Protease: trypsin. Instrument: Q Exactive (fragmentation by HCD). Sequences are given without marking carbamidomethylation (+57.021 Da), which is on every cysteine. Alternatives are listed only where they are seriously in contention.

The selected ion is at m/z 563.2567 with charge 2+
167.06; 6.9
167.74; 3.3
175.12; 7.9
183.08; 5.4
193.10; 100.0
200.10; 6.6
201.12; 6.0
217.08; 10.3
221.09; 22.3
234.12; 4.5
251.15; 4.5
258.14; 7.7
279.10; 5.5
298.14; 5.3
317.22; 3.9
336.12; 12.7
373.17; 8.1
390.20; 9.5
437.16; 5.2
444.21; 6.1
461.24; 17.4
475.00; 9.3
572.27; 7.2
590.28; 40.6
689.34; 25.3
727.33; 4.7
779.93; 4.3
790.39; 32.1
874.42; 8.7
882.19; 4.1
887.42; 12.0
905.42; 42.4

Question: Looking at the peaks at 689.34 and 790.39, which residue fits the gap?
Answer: The gap equals 101.05 and corresponds to threonine (T), which has a residue mass of 101.05.

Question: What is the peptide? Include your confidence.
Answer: GYDTVEANEK (99%)

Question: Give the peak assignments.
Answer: 193.10 (a2), 905.42 (y8), 590.28 (y5), 790.39 (y7), 689.34 (y6), 221.09 (b2), 461.24 (y4), 336.12 (b3), 887.42 (y8-H2O), 217.08 (int DT), 390.20 (y3), 373.17 (y3-NH3), 258.14 (y2-H2O), 572.27 (y5-H2O), 444.21 (y4-NH3), 201.12 (int TV), 279.10 (int YD), 437.16 (b4)

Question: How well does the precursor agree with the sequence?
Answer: The theoretical value, m/z 563.2566, yields a relative error of +0.2 ppm.

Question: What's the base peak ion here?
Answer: m/z 193.10 is identified as a2, representing the first 2 residues (GY), charge 1+, minus CO.